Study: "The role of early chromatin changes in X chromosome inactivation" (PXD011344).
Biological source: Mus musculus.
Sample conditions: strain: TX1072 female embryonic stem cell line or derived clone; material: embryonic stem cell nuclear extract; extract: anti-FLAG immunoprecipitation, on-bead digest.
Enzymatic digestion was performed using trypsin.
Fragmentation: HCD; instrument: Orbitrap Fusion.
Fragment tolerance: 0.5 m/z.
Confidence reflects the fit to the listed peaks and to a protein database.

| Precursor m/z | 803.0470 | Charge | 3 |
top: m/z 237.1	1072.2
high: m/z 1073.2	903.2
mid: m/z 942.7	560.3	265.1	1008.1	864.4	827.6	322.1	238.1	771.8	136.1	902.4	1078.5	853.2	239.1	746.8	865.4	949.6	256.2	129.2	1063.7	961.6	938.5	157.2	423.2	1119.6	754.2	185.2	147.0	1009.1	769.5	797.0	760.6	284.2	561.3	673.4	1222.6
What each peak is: 147.0 y1 | 423.2 y3 | 560.3 y4 | 673.4 y5 | 949.6 y7 | 1078.5 y8 | 827.6 y13²⁺ | 942.7 y15²⁺ | 1008.1 y16²⁺ | 1072.2 y18²⁺ | 769.5 y19³⁺ | 265.1 b2 | 322.1 b3 | 754.2 b7 | 129.2 y1-H2O | 864.4 b8-H2O | 237.1 a2 | 797.0 prec-H2O³⁺ | 136.1 Y immonium | 561.3 y4 13C
Candidate: TYGAMDDKTAFQEEFIHYLK
Confidence: 0.99
Chemical formula: C110H159N25O34S | Precursor error: -0.4 ppm | Intensity explained: 62% | Backbone bonds with an ion: 12 of 19 | Source protein: Non-SMC condensin I complex, subunit G (Ncapg, E9PWG6) | Position in protein: 34-53 | Taxon: Mus musculus | Stretches of unproven order: K8-Q12, E14-F15, Y18-L19